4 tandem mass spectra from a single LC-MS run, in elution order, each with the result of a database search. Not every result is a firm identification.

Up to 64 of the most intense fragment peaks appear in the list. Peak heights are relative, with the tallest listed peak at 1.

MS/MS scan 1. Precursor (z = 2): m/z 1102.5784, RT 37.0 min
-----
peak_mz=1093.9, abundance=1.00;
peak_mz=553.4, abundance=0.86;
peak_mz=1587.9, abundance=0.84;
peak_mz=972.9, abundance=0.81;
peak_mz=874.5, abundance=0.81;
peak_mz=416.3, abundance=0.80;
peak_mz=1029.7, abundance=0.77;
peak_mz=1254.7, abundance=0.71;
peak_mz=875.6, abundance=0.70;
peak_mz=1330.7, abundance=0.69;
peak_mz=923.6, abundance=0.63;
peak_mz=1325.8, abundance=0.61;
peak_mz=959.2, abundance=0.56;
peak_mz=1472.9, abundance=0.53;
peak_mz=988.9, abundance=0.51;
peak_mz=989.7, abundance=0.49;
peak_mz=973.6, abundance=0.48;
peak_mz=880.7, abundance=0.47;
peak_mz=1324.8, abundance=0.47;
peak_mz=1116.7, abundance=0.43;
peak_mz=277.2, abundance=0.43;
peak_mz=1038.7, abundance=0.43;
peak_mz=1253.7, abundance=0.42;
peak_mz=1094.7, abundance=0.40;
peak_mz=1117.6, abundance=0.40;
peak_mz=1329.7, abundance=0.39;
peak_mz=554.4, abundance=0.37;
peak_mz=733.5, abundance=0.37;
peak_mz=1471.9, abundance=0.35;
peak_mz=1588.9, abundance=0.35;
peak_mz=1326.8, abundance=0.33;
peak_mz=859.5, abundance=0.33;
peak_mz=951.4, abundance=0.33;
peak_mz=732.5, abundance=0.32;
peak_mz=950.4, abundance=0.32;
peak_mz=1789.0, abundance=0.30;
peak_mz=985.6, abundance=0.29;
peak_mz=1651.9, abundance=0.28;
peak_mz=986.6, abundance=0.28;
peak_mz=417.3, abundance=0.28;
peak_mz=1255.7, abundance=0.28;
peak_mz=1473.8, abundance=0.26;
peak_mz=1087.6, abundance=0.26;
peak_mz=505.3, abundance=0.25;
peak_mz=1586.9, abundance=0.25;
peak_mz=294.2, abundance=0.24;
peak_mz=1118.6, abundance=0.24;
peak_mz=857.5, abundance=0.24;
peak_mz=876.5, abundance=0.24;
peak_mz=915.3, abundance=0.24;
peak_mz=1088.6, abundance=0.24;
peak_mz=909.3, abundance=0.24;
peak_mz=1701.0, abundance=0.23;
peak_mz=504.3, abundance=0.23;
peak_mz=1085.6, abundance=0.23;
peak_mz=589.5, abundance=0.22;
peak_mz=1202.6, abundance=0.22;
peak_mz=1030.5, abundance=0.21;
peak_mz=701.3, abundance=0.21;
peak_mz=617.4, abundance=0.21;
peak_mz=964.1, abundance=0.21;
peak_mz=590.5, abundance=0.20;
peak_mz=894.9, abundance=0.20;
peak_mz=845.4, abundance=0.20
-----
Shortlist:
1. KVFEIDFAHN[+0.9840]QPSHHGVIK - possible
2. KVFEIDFAHNQ[+0.9840]PSHHGVIK - unlikely
These differ only in where the modification sits.
Peak annotations for the leading candidate:
-----
peak_mz=1093.9, abundance=1.00, ann=prec-H2O++;
peak_mz=553.4, abundance=0.86, ann=y5;
peak_mz=1587.9, abundance=0.84, ann=y14;
peak_mz=972.9, abundance=0.81, ann=n/a;
peak_mz=874.5, abundance=0.81, ann=y8;
peak_mz=416.3, abundance=0.80, ann=y4;
peak_mz=1029.7, abundance=0.77, ann=b18++ or y18-H2O++;
peak_mz=1254.7, abundance=0.71, ann=y11;
peak_mz=875.6, abundance=0.70, ann=n/a;
peak_mz=1330.7, abundance=0.69, ann=b11;
peak_mz=923.6, abundance=0.63, ann=b16++;
peak_mz=1325.8, abundance=0.61, ann=y12;
peak_mz=959.2, abundance=0.56, ann=n/a;
peak_mz=1472.9, abundance=0.53, ann=y13;
peak_mz=988.9, abundance=0.51, ann=y17++;
peak_mz=989.7, abundance=0.49, ann=n/a;
peak_mz=973.6, abundance=0.48, ann=n/a;
peak_mz=880.7, abundance=0.47, ann=n/a;
peak_mz=1324.8, abundance=0.47, ann=n/a;
peak_mz=1116.7, abundance=0.43, ann=n/a;
peak_mz=277.2, abundance=0.43, ann=n/a;
peak_mz=1038.7, abundance=0.43, ann=y18++;
peak_mz=1253.7, abundance=0.42, ann=n/a;
peak_mz=1094.7, abundance=0.40, ann=n/a;
peak_mz=1117.6, abundance=0.40, ann=y10;
peak_mz=1329.7, abundance=0.39, ann=n/a;
peak_mz=554.4, abundance=0.37, ann=y5 isotope;
peak_mz=733.5, abundance=0.37, ann=n/a;
peak_mz=1471.9, abundance=0.35, ann=n/a;
peak_mz=1588.9, abundance=0.35, ann=y14 isotope;
peak_mz=1326.8, abundance=0.33, ann=y12 isotope;
peak_mz=859.5, abundance=0.33, ann=n/a;
peak_mz=951.4, abundance=0.33, ann=n/a;
peak_mz=732.5, abundance=0.32, ann=b6;
peak_mz=950.4, abundance=0.32, ann=n/a;
peak_mz=1789.0, abundance=0.30, ann=b15;
peak_mz=985.6, abundance=0.29, ann=y9-NH3;
peak_mz=1651.9, abundance=0.28, ann=b14;
peak_mz=986.6, abundance=0.28, ann=n/a;
peak_mz=417.3, abundance=0.28, ann=y4 isotope;
peak_mz=1255.7, abundance=0.28, ann=y11 isotope;
peak_mz=1473.8, abundance=0.26, ann=y13 isotope;
peak_mz=1087.6, abundance=0.26, ann=b9;
peak_mz=505.3, abundance=0.25, ann=n/a;
peak_mz=1586.9, abundance=0.25, ann=n/a;
peak_mz=294.2, abundance=0.24, ann=n/a;
peak_mz=1118.6, abundance=0.24, ann=y10 isotope;
peak_mz=857.5, abundance=0.24, ann=y8-NH3;
peak_mz=876.5, abundance=0.24, ann=n/a;
peak_mz=915.3, abundance=0.24, ann=n/a;
peak_mz=1088.6, abundance=0.24, ann=n/a;
peak_mz=909.3, abundance=0.24, ann=n/a;
peak_mz=1701.0, abundance=0.23, ann=y15;
peak_mz=504.3, abundance=0.23, ann=b4;
peak_mz=1085.6, abundance=0.23, ann=n/a;
peak_mz=589.5, abundance=0.22, ann=a5;
peak_mz=1202.6, abundance=0.22, ann=b10;
peak_mz=1030.5, abundance=0.21, ann=n/a;
peak_mz=701.3, abundance=0.21, ann=n/a;
peak_mz=617.4, abundance=0.21, ann=b5;
peak_mz=964.1, abundance=0.21, ann=b17-H2O++;
peak_mz=590.5, abundance=0.20, ann=n/a;
peak_mz=894.9, abundance=0.20, ann=n/a;
peak_mz=845.4, abundance=0.20, ann=n/a
-----

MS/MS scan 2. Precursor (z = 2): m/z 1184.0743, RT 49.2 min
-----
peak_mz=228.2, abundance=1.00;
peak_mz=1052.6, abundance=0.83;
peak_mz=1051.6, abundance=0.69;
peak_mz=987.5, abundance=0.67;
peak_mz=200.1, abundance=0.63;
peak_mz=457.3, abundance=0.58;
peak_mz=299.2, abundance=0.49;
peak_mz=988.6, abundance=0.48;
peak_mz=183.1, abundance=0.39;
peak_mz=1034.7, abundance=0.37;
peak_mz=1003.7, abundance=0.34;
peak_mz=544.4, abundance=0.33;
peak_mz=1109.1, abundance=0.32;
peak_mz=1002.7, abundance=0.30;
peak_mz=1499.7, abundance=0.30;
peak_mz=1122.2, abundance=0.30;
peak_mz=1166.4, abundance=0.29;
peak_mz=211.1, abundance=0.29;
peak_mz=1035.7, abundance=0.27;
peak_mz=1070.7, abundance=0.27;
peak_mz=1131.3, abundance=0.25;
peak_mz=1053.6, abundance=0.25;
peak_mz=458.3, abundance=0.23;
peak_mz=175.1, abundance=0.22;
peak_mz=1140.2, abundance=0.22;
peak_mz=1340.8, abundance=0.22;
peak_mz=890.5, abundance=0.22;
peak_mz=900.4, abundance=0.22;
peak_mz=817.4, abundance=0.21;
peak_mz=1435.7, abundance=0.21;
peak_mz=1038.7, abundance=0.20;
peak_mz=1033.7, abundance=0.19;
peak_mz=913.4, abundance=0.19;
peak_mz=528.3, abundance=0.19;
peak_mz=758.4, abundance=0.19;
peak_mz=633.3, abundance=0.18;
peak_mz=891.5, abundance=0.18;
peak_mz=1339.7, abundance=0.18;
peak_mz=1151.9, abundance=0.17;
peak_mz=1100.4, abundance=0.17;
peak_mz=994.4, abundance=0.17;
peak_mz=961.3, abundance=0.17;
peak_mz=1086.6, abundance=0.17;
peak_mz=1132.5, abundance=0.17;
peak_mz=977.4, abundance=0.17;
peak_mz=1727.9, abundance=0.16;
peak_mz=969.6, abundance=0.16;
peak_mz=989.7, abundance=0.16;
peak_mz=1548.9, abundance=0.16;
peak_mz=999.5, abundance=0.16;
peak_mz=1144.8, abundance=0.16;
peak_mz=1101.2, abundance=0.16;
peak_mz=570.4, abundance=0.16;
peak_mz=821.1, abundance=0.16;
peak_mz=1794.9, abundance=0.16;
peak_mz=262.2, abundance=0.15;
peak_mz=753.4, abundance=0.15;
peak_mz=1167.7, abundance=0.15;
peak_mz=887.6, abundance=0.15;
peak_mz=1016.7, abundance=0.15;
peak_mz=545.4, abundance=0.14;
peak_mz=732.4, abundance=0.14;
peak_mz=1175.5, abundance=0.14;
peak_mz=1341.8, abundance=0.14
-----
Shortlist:
1. NIAPIMDIC[+57.0215]STVPHASDHLM[+15.9949]K at M+1 - possible
2. NIAPIM[+15.9949]DIC[+57.0215]STVPHASDHLMK at M+1 - unlikely
3. NIAPIMDIC[+57.0215]STVPHASDH[+15.9949]LMK at M+1 - unlikely
These differ only in where the modification sits.
Peak annotations for the leading candidate:
-----
peak_mz=228.2, abundance=1.00, ann=b2;
peak_mz=1052.6, abundance=0.83, ann=n/a;
peak_mz=1051.6, abundance=0.69, ann=y9;
peak_mz=987.5, abundance=0.67, ann=n/a;
peak_mz=200.1, abundance=0.63, ann=a2;
peak_mz=457.3, abundance=0.58, ann=n/a;
peak_mz=299.2, abundance=0.49, ann=b3;
peak_mz=988.6, abundance=0.48, ann=n/a;
peak_mz=183.1, abundance=0.39, ann=n/a;
peak_mz=1034.7, abundance=0.37, ann=y18++;
peak_mz=1003.7, abundance=0.34, ann=n/a;
peak_mz=544.4, abundance=0.33, ann=y4;
peak_mz=1109.1, abundance=0.32, ann=n/a;
peak_mz=1002.7, abundance=0.30, ann=n/a;
peak_mz=1499.7, abundance=0.30, ann=n/a;
peak_mz=1122.2, abundance=0.30, ann=n/a;
peak_mz=1166.4, abundance=0.29, ann=n/a;
peak_mz=211.1, abundance=0.29, ann=b2-NH3;
peak_mz=1035.7, abundance=0.27, ann=n/a;
peak_mz=1070.7, abundance=0.27, ann=n/a;
peak_mz=1131.3, abundance=0.25, ann=n/a;
peak_mz=1053.6, abundance=0.25, ann=n/a;
peak_mz=458.3, abundance=0.23, ann=n/a;
peak_mz=175.1, abundance=0.22, ann=n/a;
peak_mz=1140.2, abundance=0.22, ann=n/a;
peak_mz=1340.8, abundance=0.22, ann=n/a;
peak_mz=890.5, abundance=0.22, ann=n/a;
peak_mz=900.4, abundance=0.22, ann=n/a;
peak_mz=817.4, abundance=0.21, ann=y7;
peak_mz=1435.7, abundance=0.21, ann=n/a;
peak_mz=1038.7, abundance=0.20, ann=n/a;
peak_mz=1033.7, abundance=0.19, ann=n/a;
peak_mz=913.4, abundance=0.19, ann=n/a;
peak_mz=528.3, abundance=0.19, ann=n/a;
peak_mz=758.4, abundance=0.19, ann=n/a;
peak_mz=633.3, abundance=0.18, ann=n/a;
peak_mz=891.5, abundance=0.18, ann=n/a;
peak_mz=1339.7, abundance=0.18, ann=n/a;
peak_mz=1151.9, abundance=0.17, ann=n/a;
peak_mz=1100.4, abundance=0.17, ann=n/a;
peak_mz=994.4, abundance=0.17, ann=n/a;
peak_mz=961.3, abundance=0.17, ann=n/a;
peak_mz=1086.6, abundance=0.17, ann=n/a;
peak_mz=1132.5, abundance=0.17, ann=n/a;
peak_mz=977.4, abundance=0.17, ann=n/a;
peak_mz=1727.9, abundance=0.16, ann=n/a;
peak_mz=969.6, abundance=0.16, ann=n/a;
peak_mz=989.7, abundance=0.16, ann=n/a;
peak_mz=1548.9, abundance=0.16, ann=n/a;
peak_mz=999.5, abundance=0.16, ann=n/a;
peak_mz=1144.8, abundance=0.16, ann=n/a;
peak_mz=1101.2, abundance=0.16, ann=n/a;
peak_mz=570.4, abundance=0.16, ann=n/a;
peak_mz=821.1, abundance=0.16, ann=n/a;
peak_mz=1794.9, abundance=0.16, ann=a17;
peak_mz=262.2, abundance=0.15, ann=n/a;
peak_mz=753.4, abundance=0.15, ann=n/a;
peak_mz=1167.7, abundance=0.15, ann=n/a;
peak_mz=887.6, abundance=0.15, ann=n/a;
peak_mz=1016.7, abundance=0.15, ann=n/a;
peak_mz=545.4, abundance=0.14, ann=y4 isotope;
peak_mz=732.4, abundance=0.14, ann=n/a;
peak_mz=1175.5, abundance=0.14, ann=n/a;
peak_mz=1341.8, abundance=0.14, ann=n/a
-----

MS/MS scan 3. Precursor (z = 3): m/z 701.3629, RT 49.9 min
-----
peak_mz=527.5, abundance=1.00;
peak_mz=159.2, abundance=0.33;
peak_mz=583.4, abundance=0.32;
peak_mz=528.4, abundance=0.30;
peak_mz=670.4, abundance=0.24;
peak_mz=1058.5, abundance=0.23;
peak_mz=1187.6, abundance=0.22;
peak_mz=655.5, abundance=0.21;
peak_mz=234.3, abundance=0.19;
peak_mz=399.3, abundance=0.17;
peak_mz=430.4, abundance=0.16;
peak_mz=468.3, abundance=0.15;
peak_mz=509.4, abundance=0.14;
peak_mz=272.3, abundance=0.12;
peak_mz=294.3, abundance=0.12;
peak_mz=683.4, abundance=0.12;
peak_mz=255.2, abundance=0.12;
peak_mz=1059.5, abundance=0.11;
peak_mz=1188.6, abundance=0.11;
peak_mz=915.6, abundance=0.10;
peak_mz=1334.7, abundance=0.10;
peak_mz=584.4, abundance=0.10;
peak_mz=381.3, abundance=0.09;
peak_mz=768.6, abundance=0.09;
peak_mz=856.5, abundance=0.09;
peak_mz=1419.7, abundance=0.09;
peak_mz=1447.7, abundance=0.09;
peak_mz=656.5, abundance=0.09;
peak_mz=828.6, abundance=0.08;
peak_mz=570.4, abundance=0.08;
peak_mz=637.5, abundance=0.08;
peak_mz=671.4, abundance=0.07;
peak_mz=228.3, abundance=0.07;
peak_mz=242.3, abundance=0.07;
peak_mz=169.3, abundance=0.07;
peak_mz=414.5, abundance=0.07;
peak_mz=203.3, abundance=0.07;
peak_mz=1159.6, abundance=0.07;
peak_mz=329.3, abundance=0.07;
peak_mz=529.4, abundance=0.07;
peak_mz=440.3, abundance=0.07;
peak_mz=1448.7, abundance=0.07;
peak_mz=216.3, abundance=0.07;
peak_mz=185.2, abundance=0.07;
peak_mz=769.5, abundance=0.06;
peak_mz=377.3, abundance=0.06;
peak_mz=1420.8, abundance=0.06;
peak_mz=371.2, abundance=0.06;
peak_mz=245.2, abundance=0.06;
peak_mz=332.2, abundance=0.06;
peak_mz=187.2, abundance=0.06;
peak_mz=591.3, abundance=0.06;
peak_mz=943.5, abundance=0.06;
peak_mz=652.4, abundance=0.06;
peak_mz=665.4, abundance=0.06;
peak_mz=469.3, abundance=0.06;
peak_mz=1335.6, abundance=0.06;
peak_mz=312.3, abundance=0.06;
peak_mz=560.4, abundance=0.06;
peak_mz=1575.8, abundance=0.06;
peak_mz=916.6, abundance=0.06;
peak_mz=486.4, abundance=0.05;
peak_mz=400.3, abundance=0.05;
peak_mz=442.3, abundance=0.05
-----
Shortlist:
1. DRPVN[+0.9840]SWSDEFLKPPVSK - probable
Theoretical neutral mass: 2101.0480 Da
From protein: Reiske iron-sulfur protein, mitochondrial (Tb09.211.4700, Q38D40)
Order taken from the database: D1-R2, P15-V16, S17-K18
Peak annotations:
-----
peak_mz=527.5, abundance=1.00, ann=y5;
peak_mz=159.2, abundance=0.33, ann=Imm-W;
peak_mz=583.4, abundance=0.32, ann=b5;
peak_mz=528.4, abundance=0.30, ann=y5 isotope;
peak_mz=670.4, abundance=0.24, ann=b6;
peak_mz=1058.5, abundance=0.23, ann=b9;
peak_mz=1187.6, abundance=0.22, ann=b10;
peak_mz=655.5, abundance=0.21, ann=y6;
peak_mz=234.3, abundance=0.19, ann=y2;
peak_mz=399.3, abundance=0.17, ann=n/a;
peak_mz=430.4, abundance=0.16, ann=y4;
peak_mz=468.3, abundance=0.15, ann=b4;
peak_mz=509.4, abundance=0.14, ann=y5-H2O;
peak_mz=272.3, abundance=0.12, ann=b2;
peak_mz=294.3, abundance=0.12, ann=n/a;
peak_mz=683.4, abundance=0.12, ann=n/a;
peak_mz=255.2, abundance=0.12, ann=b2-NH3;
peak_mz=1059.5, abundance=0.11, ann=b9 isotope;
peak_mz=1188.6, abundance=0.11, ann=b10 isotope;
peak_mz=915.6, abundance=0.10, ann=y8;
peak_mz=1334.7, abundance=0.10, ann=b11;
peak_mz=584.4, abundance=0.10, ann=b5 isotope;
peak_mz=381.3, abundance=0.09, ann=n/a;
peak_mz=768.6, abundance=0.09, ann=y7;
peak_mz=856.5, abundance=0.09, ann=b7;
peak_mz=1419.7, abundance=0.09, ann=a12;
peak_mz=1447.7, abundance=0.09, ann=b12;
peak_mz=656.5, abundance=0.09, ann=y6 isotope;
peak_mz=828.6, abundance=0.08, ann=n/a;
peak_mz=570.4, abundance=0.08, ann=n/a;
peak_mz=637.5, abundance=0.08, ann=y6-H2O;
peak_mz=671.4, abundance=0.07, ann=b6 isotope;
peak_mz=228.3, abundance=0.07, ann=n/a;
peak_mz=242.3, abundance=0.07, ann=n/a;
peak_mz=169.3, abundance=0.07, ann=n/a;
peak_mz=414.5, abundance=0.07, ann=n/a;
peak_mz=203.3, abundance=0.07, ann=n/a;
peak_mz=1159.6, abundance=0.07, ann=y10;
peak_mz=329.3, abundance=0.07, ann=n/a;
peak_mz=529.4, abundance=0.07, ann=n/a;
peak_mz=440.3, abundance=0.07, ann=a4;
peak_mz=1448.7, abundance=0.07, ann=b12 isotope;
peak_mz=216.3, abundance=0.07, ann=n/a;
peak_mz=185.2, abundance=0.07, ann=b3++;
peak_mz=769.5, abundance=0.06, ann=n/a;
peak_mz=377.3, abundance=0.06, ann=n/a;
peak_mz=1420.8, abundance=0.06, ann=n/a;
peak_mz=371.2, abundance=0.06, ann=n/a;
peak_mz=245.2, abundance=0.06, ann=n/a;
peak_mz=332.2, abundance=0.06, ann=n/a;
peak_mz=187.2, abundance=0.06, ann=n/a;
peak_mz=591.3, abundance=0.06, ann=n/a;
peak_mz=943.5, abundance=0.06, ann=b8;
peak_mz=652.4, abundance=0.06, ann=b6-H2O;
peak_mz=665.4, abundance=0.06, ann=n/a;
peak_mz=469.3, abundance=0.06, ann=b4 isotope;
peak_mz=1335.6, abundance=0.06, ann=b11 isotope;
peak_mz=312.3, abundance=0.06, ann=n/a;
peak_mz=560.4, abundance=0.06, ann=n/a;
peak_mz=1575.8, abundance=0.06, ann=b13;
peak_mz=916.6, abundance=0.06, ann=y8 isotope;
peak_mz=486.4, abundance=0.05, ann=n/a;
peak_mz=400.3, abundance=0.05, ann=n/a;
peak_mz=442.3, abundance=0.05, ann=n/a
-----

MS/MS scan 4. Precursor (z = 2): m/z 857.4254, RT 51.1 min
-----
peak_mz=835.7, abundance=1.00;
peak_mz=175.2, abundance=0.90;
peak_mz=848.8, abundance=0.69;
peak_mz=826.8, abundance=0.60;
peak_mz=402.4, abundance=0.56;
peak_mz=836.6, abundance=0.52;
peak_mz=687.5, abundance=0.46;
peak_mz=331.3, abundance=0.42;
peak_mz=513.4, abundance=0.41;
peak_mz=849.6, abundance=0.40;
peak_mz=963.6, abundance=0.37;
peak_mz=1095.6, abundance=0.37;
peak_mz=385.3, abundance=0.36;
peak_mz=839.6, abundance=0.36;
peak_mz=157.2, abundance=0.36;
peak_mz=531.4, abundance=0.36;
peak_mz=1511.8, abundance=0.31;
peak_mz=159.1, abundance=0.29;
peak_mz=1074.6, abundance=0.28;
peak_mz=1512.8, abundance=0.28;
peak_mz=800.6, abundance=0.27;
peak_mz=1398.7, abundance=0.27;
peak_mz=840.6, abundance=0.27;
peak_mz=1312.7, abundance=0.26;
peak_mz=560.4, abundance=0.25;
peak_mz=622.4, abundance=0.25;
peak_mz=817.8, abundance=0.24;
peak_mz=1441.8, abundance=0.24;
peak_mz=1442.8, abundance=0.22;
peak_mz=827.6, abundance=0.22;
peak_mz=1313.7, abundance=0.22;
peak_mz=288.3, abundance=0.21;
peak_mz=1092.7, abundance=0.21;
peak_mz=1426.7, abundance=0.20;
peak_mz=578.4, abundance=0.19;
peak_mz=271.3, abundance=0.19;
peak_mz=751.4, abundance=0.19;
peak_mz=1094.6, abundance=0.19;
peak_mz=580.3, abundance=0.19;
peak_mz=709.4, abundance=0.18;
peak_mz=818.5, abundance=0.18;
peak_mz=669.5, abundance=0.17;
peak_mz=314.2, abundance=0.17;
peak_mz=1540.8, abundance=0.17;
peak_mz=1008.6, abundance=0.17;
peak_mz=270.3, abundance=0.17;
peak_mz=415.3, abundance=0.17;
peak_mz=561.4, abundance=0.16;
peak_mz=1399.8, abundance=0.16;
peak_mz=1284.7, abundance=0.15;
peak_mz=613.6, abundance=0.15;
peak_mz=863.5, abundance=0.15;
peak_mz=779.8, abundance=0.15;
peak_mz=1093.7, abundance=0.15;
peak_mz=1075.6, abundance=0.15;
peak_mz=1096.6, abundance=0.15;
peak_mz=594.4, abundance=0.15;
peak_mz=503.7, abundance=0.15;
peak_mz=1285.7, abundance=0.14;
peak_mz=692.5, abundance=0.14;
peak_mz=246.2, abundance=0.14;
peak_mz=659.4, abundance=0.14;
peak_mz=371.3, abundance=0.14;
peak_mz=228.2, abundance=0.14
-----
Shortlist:
1. GVVGGTEEYLGVENLR with a sodium ion in place of a proton (+21.982 Da) (unlocalised) - probable
From protein: Acetyl-CoA carboxylase, putative (Tb08.10K10.720, Q57YR7)
Peak annotations:
-----
peak_mz=835.7, abundance=1.00, ann=n/a;
peak_mz=175.2, abundance=0.90, ann=y1;
peak_mz=848.8, abundance=0.69, ann=prec-H2O++;
peak_mz=826.8, abundance=0.60, ann=n/a;
peak_mz=402.4, abundance=0.56, ann=y3;
peak_mz=836.6, abundance=0.52, ann=n/a;
peak_mz=687.5, abundance=0.46, ann=y6;
peak_mz=331.3, abundance=0.42, ann=n/a;
peak_mz=513.4, abundance=0.41, ann=y4-H2O;
peak_mz=849.6, abundance=0.40, ann=n/a;
peak_mz=963.6, abundance=0.37, ann=y8;
peak_mz=1095.6, abundance=0.37, ann=n/a;
peak_mz=385.3, abundance=0.36, ann=y3-NH3;
peak_mz=839.6, abundance=0.36, ann=n/a;
peak_mz=157.2, abundance=0.36, ann=b2;
peak_mz=531.4, abundance=0.36, ann=y4;
peak_mz=1511.8, abundance=0.31, ann=n/a;
peak_mz=159.1, abundance=0.29, ann=n/a;
peak_mz=1074.6, abundance=0.28, ann=y9-H2O;
peak_mz=1512.8, abundance=0.28, ann=n/a;
peak_mz=800.6, abundance=0.27, ann=y7;
peak_mz=1398.7, abundance=0.27, ann=a14;
peak_mz=840.6, abundance=0.27, ann=n/a;
peak_mz=1312.7, abundance=0.26, ann=b13;
peak_mz=560.4, abundance=0.25, ann=n/a;
peak_mz=622.4, abundance=0.25, ann=b7;
peak_mz=817.8, abundance=0.24, ann=n/a;
peak_mz=1441.8, abundance=0.24, ann=y13-NH3;
peak_mz=1442.8, abundance=0.22, ann=y13-NH3 isotope;
peak_mz=827.6, abundance=0.22, ann=n/a;
peak_mz=1313.7, abundance=0.22, ann=b13 isotope;
peak_mz=288.3, abundance=0.21, ann=y2;
peak_mz=1092.7, abundance=0.21, ann=y9;
peak_mz=1426.7, abundance=0.20, ann=b14;
peak_mz=578.4, abundance=0.19, ann=n/a;
peak_mz=271.3, abundance=0.19, ann=y2-NH3;
peak_mz=751.4, abundance=0.19, ann=b8;
peak_mz=1094.6, abundance=0.19, ann=n/a;
peak_mz=580.3, abundance=0.19, ann=n/a;
peak_mz=709.4, abundance=0.18, ann=n/a;
peak_mz=818.5, abundance=0.18, ann=n/a;
peak_mz=669.5, abundance=0.17, ann=y6-H2O;
peak_mz=314.2, abundance=0.17, ann=n/a;
peak_mz=1540.8, abundance=0.17, ann=y14-NH3;
peak_mz=1008.6, abundance=0.17, ann=n/a;
peak_mz=270.3, abundance=0.17, ann=y2-H2O;
peak_mz=415.3, abundance=0.17, ann=n/a;
peak_mz=561.4, abundance=0.16, ann=n/a;
peak_mz=1399.8, abundance=0.16, ann=n/a;
peak_mz=1284.7, abundance=0.15, ann=a13;
peak_mz=613.6, abundance=0.15, ann=y10-H2O++ or y5-NH3;
peak_mz=863.5, abundance=0.15, ann=n/a;
peak_mz=779.8, abundance=0.15, ann=y14++;
peak_mz=1093.7, abundance=0.15, ann=y9 isotope;
peak_mz=1075.6, abundance=0.15, ann=n/a;
peak_mz=1096.6, abundance=0.15, ann=n/a;
peak_mz=594.4, abundance=0.15, ann=a7;
peak_mz=503.7, abundance=0.15, ann=n/a;
peak_mz=1285.7, abundance=0.14, ann=n/a;
peak_mz=692.5, abundance=0.14, ann=y12-H2O++;
peak_mz=246.2, abundance=0.14, ann=n/a;
peak_mz=659.4, abundance=0.14, ann=n/a;
peak_mz=371.3, abundance=0.14, ann=n/a;
peak_mz=228.2, abundance=0.14, ann=a3
-----

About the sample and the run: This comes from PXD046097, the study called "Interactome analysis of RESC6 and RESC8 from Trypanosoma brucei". This sample is of Trypanosoma brucei origin. Experimental condition: strain: procyclic form 29-13; material: mitochondrial extract; extract: streptavidin pulldown of biotinylated proteins; genotype: RESC8-TurboID, RESC14 RNAi. Cleavage enzyme: trypsin. Run on Orbitrap Fusion Lumos, fragmented with HCD. Fragment masses are of low resolution, good to about 0.5 m/z.